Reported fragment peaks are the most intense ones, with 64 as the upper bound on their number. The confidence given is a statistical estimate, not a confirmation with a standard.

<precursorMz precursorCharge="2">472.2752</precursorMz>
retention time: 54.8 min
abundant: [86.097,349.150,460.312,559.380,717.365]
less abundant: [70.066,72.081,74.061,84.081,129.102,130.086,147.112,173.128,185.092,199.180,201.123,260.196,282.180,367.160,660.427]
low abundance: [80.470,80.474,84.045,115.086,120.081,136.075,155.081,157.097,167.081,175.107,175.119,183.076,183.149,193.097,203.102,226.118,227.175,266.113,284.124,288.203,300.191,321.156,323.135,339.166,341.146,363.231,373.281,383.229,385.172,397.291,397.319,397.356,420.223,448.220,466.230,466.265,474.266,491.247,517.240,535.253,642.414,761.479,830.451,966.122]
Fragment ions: 147.112 (y1) | 260.196 (y2) | 373.281 (y3) | 460.312 (y4) | 559.380 (y5) | 660.427 (y6) | 761.479 (y7) | 183.076 (b2) | 284.124 (b3) | 385.172 (b4) | 129.102 (y1-H2O) | 130.086 (y1-NH3) | 642.414 (y6-H2O) | 266.113 (b3-H2O) | 367.160 (b4-H2O) | 466.230 (b5-H2O) | 84.045 (a1) | 155.081 (a2) | 173.128 (int. TV-CO) | 175.107 (int. TT-CO) | 185.092 (int. TT-H2O) | 199.180 (int. LL-CO) | 201.123 (int. TV) | 203.102 (int. TT) | 227.175 (int. LL) | 282.180 (int. VSL-H2O) | 300.191 (int. VSL) | 72.081 (Imm-V) | 74.061 (Imm-T) | 84.081 (Imm-K-NH3) | 86.097 (Imm-L/I)
Suggested sequence: [Gln->pyro-Glu]-QATTVSLLK (almost certain)
Molecular formula: C42H74N10O14; Explained intensity: 70%; Backbone bonds with an ion: 7 of 8; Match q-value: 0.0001; Protein match: Spectrin beta chain (A0A3Q0KNV9); Protein positions: 780-788; Species: Schistosoma mansoni; Neutral mass: 942.536 Da; Order not fixed by the main ion series: Q1-A2

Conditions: The origin of the sample is Schistosoma mansoni. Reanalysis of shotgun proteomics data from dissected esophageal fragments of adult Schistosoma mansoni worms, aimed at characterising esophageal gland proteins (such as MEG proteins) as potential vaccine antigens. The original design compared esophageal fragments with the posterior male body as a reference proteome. Recorded for this sample: material: esophageal fragment of adult worm; time: adult, 45 days after mouse infection. Protein digestion was performed with trypsin. The instrument used was Q Exactive HF.